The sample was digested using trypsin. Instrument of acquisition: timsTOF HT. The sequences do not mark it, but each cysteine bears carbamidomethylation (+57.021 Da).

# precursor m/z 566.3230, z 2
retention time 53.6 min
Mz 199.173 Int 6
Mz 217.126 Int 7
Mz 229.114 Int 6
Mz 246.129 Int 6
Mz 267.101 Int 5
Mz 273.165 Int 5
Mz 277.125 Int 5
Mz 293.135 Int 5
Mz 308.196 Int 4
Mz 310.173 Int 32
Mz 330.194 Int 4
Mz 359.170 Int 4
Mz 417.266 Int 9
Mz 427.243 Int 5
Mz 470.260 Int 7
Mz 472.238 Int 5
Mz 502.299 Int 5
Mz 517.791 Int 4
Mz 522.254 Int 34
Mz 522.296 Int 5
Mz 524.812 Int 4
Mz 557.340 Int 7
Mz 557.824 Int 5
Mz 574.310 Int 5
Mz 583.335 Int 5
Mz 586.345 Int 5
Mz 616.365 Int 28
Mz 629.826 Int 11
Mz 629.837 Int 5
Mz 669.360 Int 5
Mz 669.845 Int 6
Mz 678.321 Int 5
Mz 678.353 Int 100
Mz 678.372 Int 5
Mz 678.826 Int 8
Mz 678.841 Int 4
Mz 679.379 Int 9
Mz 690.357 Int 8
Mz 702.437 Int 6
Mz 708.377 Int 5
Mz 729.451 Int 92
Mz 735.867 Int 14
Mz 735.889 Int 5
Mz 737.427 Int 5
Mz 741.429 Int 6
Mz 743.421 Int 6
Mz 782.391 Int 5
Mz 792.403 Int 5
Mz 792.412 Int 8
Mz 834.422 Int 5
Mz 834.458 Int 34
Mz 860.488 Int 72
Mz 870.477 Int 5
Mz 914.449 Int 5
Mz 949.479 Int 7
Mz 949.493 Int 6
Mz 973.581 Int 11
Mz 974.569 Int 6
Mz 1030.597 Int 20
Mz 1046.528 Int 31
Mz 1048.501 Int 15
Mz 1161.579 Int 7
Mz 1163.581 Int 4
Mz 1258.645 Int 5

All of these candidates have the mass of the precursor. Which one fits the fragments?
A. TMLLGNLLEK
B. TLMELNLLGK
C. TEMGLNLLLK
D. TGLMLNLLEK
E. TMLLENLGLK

Option D, TGLMLNLLEK. Count the b and y ions that match: 3 for A, 1 for B, 1 for C, 6 for D and 1 for E.

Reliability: 99%
Labelled peaks:
ion	m/z
y5+	616.365
y6+	729.451
y7+	860.488
y8+	973.581
y9+	1030.597
b7+	743.421
p-NH3++	557.824
internal NLLE	470.260